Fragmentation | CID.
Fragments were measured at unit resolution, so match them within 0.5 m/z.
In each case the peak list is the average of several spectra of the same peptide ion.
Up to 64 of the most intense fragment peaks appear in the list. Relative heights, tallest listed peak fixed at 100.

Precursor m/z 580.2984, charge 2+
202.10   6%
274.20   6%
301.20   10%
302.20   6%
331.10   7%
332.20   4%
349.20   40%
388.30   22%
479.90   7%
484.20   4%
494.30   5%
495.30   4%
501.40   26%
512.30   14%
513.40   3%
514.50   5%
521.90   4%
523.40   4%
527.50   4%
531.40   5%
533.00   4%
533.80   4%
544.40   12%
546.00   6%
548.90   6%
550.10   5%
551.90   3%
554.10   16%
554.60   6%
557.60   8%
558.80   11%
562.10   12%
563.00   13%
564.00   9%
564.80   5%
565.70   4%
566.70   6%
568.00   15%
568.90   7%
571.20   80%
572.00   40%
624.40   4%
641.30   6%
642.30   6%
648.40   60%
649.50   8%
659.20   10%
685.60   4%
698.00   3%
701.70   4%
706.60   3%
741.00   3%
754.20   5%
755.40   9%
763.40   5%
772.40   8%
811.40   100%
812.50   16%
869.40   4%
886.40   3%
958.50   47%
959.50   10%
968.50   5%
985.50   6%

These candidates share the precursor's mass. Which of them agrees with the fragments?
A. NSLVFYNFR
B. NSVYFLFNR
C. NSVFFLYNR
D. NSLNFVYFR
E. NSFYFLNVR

Choice E (NSFYFLNVR). Matched b and y ions per candidate: 5 for A, 7 for B, 7 for C, 5 for D and 15 for E.

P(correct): 99%
Annotated peaks:
  202.10 b2
  274.20 y2
  331.10 b3-H2O
  349.20 b3
  388.30 y3
  494.30 b4-H2O
  501.40 y4
  512.30 b4
  513.40 b4+i
  523.40 y8(2+)
  571.20 parent-H2O(2+)
  641.30 b5-H2O
  642.30 b5-NH3
  648.40 y5
  649.50 y5+i
  659.20 b5
  755.40 b6-NH3
  772.40 b6
  811.40 y6
  812.50 y6+i
  869.40 b7-NH3
  886.40 b7
  958.50 y7
  959.50 y7+i
  968.50 b8-NH3
  985.50 b8